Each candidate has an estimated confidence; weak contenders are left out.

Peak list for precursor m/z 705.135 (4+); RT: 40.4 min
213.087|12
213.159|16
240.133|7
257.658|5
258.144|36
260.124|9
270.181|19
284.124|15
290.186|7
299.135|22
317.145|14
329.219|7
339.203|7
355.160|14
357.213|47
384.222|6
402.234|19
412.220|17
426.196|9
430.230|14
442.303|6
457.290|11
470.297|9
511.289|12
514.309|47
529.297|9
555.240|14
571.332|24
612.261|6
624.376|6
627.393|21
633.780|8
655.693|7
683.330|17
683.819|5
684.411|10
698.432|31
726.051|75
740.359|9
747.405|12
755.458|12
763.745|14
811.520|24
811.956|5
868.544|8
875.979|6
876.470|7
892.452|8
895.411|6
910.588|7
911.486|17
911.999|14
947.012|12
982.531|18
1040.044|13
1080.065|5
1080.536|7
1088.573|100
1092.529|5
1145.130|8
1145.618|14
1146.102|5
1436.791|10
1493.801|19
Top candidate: TASGIVIPDAAAEKPDQGE(cam)VLAIGPGKR (confidence 0.35) / TASGIVIPDAAAEKPD(cam)QGEVLAIGPGKR (confidence 0.35)
The site of the modification is ambiguous.
Peak annotations (first sequence):
1088.573 y21(2+)
726.051 y21(3+)
514.309 y5
357.213 int. SGIV
258.144 int. EK
698.432 y7
811.520 y8
299.135 b4-H2O
627.393 y6
402.234 a5
1493.801 y14
270.181 int. GIV
982.531 y19(2+)
412.220 b5-H2O
911.486 y17(2+)
213.159 int. IV
284.124 int. PDA
430.230 b5
317.145 b4
555.240 int. PDAAAE
763.745 y22(3+)
355.160 int. PDAA
1040.044 y20(2+)
213.087 int. PD
747.405 y14(2+)
947.012 y18(2+)
511.289 b6-H2O
457.290 y4
529.297 b6
260.124 b3
426.196 int. PDAAA
910.588 y9
240.133 int. EK-H2O
339.203 int. AIGP
624.376 b7-H2O
875.979 y16(2+)
1080.065 y21-NH3(2+)
257.658 y5(2+)

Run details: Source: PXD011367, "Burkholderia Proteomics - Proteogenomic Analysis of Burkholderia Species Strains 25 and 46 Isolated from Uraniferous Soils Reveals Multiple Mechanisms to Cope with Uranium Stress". The sample material stems from Burkholderia sp. H5.7(2011). The sample: strain: SRS-46; genome: SAMN08567954; material: cells; treatment: uranyl nitrate; dose: 1000 µM uranium; time: 1 day; medium: 4 M medium with 0.04% yeast extract. Proteins were digested with trypsin. These spectra were measured on Q Exactive.